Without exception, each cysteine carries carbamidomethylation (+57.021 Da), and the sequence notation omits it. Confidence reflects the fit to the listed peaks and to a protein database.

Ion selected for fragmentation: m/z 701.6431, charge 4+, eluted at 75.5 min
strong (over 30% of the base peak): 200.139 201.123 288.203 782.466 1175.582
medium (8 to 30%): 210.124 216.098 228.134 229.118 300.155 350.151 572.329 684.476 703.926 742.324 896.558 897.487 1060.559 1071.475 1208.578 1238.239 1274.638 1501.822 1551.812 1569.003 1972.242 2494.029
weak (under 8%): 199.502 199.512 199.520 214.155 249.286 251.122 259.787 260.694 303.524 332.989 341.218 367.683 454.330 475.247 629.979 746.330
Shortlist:
1. QVLDTSKYWYLPGISRPDVIALLR - high
Elemental formula: C131H207N33O35
Mass error: +0.0 ppm
Cleavages seen: 6 of 23
Order taken from the database: Q1-V2, D4-L11, P12-R16, P17-D18, V19-L22, L23-R24
Assigned peaks: 288.20 is y2, 684.48 is y6, 896.56 is y8, 703.93 is y13²⁺, 228.13 is b2, 341.22 is b3, 210.12 is b2-H2O, 200.14 is a2, 201.12 is internal-IS, 229.12 is internal-LD, 350.15 is internal-YW

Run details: Source organism: Schistosoma mansoni. Sample details: material: esophageal fragment; time: adult, 45 days after mouse infection. Digestion protease: trypsin.